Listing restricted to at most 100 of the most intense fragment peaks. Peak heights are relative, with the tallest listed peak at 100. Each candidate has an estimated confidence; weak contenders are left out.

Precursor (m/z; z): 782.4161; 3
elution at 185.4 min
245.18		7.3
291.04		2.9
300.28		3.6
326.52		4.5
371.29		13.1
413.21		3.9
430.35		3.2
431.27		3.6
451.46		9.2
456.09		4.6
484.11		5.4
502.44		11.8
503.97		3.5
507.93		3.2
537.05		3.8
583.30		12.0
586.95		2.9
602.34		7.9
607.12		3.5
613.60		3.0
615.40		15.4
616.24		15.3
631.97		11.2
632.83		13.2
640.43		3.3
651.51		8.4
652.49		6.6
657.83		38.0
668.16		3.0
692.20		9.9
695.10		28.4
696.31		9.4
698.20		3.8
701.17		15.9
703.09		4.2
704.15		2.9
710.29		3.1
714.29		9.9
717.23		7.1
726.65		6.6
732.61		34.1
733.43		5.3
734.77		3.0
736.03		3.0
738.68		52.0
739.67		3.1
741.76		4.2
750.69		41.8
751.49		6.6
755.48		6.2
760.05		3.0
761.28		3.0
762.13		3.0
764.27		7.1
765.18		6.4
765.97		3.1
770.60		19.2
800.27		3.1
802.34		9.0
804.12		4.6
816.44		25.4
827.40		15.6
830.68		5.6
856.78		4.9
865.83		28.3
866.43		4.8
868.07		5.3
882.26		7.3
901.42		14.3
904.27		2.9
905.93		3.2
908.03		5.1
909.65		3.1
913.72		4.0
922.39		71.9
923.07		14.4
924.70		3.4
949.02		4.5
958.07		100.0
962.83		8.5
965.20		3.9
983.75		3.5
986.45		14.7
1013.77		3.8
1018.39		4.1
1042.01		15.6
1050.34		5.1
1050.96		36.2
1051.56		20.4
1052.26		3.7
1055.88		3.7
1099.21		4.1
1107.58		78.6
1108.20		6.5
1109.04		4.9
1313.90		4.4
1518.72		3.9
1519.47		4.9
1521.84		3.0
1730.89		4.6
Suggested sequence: (+229.16)-AQDEEVGDGTTSVIVLAGEIL
Certainty: 0.90
Alternative assignments: nothing close
Modified residues: a TMT 6/10/11-plex tag on the N-terminus | Formula: C98[13C]4H170N23[15N]O38 | Monoisotopic mass: 2344.2212 Da | Intensity explained: 51% | Bonds covered: 11 of 20 | Source protein: T-complex protein 1 subunit gamma (PAPYR_254, A0ABQ8UV95) | Position in protein: 88-108 | Observed mass: 2344.226 Da | Peptide ends: one end was not made by the enzyme
Assignments: y2 = 245.18, y4-H2O = 413.21, y4 = 431.27, b6²⁺ = 451.46, y5 = 502.44, y6 = 615.40, b11-H2O²⁺ = 657.83, b12²⁺ = 710.29, y7 = 714.29, b13-H2O²⁺ = 750.69, b13²⁺ = 760.05, b5 = 802.34, b14²⁺ = 816.44, y8 = 827.40, b15²⁺ = 865.83, b6 = 901.42, b16²⁺ = 922.39, b17²⁺ = 958.07, b18²⁺ = 986.45, b19-H2O²⁺ = 1042.01, b19²⁺ = 1050.96, b20²⁺ = 1107.58, b13 = 1518.72, b15 = 1730.89

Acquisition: Source organism: Paratrimastix pyriformis. Conditions of this sample: material: cells; tmt channels: differential centrifugation subcellular fractions (LOPIT). Enzyme: trypsin. Fragmentation by CID; spectra measured on Orbitrap Fusion. Fragment m/z values are accurate only to about 0.5.